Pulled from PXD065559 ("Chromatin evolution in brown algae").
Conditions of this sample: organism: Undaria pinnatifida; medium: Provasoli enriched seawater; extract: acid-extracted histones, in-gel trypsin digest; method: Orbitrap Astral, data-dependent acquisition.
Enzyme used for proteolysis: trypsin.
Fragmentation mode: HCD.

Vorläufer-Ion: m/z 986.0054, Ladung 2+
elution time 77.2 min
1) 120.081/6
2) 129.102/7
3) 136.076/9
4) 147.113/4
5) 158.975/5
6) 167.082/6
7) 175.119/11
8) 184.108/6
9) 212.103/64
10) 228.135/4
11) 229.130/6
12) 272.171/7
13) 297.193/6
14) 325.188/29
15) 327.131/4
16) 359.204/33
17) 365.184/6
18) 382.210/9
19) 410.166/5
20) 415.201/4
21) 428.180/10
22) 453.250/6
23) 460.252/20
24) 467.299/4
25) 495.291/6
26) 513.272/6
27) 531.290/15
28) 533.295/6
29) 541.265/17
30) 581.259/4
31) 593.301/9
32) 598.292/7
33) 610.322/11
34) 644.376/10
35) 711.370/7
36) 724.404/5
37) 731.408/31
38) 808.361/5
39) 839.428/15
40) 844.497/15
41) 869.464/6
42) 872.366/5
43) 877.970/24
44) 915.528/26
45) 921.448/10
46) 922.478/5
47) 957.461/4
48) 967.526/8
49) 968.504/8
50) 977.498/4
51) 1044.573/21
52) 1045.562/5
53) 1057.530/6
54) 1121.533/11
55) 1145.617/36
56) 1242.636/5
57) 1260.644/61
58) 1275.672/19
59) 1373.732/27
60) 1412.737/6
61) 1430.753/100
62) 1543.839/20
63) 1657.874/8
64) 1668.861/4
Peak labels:
* 175.119 = y1
* 184.108 = internal-PN-CO
* 212.103 = internal-PN
* 228.135 = internal-NL
* 325.188 = internal-PNL
* 327.131 = internal-N[Deamidated]PN
* 359.204 = y3
* 382.210 = internal-PNLG
* 410.166 = b4-H2O
* 428.180 = b4
* 460.252 = y4
* 495.291 = internal-PNLGL
* 513.272 = a5
* 531.290 = y5
* 541.265 = b5
* 581.259 = b6-NH3
* 598.292 = b6
* 610.322 = internal-PNLGLD
* 644.376 = y6
* 711.370 = b7
* 731.408 = y7
* 844.497 = y8
* 869.464 = y17-NH3++
* 877.970 = y17++
* 915.528 = y9
* 977.498 = parent-NH3++
* 1044.573 = y10
* 1145.617 = y11
* 1242.636 = y12-H2O
* 1260.644 = y12
* 1373.732 = y13
* 1412.737 = y14-H2O
* 1430.753 = y14
* 1543.839 = y15
* 1657.874 = y16
Top hit: TN[Deamidated]PNLGLDTEALSLATPSR
Probability correct: 0.95
Also possible: -
Formula: C83H139N23O32 | Calculated mass: 1969.9956 Da | Matched intensity: 77% | Observed mass: 1969.996 Da | Order taken from the database: T1-N2, P17-S18